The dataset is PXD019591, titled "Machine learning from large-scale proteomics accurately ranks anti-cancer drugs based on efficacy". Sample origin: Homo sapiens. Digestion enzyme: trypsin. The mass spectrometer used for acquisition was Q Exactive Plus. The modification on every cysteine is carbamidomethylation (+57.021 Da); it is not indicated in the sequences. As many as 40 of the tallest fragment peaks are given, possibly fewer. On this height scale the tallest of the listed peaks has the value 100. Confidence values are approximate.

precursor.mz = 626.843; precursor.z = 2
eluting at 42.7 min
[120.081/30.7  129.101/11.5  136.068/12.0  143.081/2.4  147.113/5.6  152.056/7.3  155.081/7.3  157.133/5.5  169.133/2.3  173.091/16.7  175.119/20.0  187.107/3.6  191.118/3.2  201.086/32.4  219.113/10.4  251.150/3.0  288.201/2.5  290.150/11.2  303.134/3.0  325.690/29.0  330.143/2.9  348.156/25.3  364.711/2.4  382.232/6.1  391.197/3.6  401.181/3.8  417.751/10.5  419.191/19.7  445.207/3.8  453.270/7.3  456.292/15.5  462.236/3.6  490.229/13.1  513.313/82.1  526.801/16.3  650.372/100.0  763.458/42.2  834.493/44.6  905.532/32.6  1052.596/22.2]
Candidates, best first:
1. AEFAALHGPALR [confident, 99%]
Matched intensity: 92%; Bond coverage: 9 of 11; From protein: Tubulin--tyrosine ligase-like protein 12 (TTLL12, Q14166); Protein's organism: Homo sapiens; Peptide ends: one end was not made by the enzyme
Peak labels: imm F = 120.081 | internal AA = 143.081 | internal GP = 155.081 | a2 = 173.091 | y1 = 175.119 | internal FA-CO = 191.118 | b2 = 201.086 | internal FA = 219.113 | internal LH = 251.150 | y2 = 288.201 | internal FAA = 290.150 | y6++ = 325.690 | b3-H2O = 330.143 | b3 = 348.156 | y7++ = 382.232 | a4 = 391.197 | b4-H2O = 401.181 | y8++ = 417.751 | b4 = 419.191 | y9++ = 453.270 | y4 = 456.292 | a5 = 462.236 | b5 = 490.229 | y5 = 513.313 | y10++ = 526.801 | y6 = 650.372 | y7 = 763.458 | y8 = 834.493 | y9 = 905.532 | y10 = 1052.596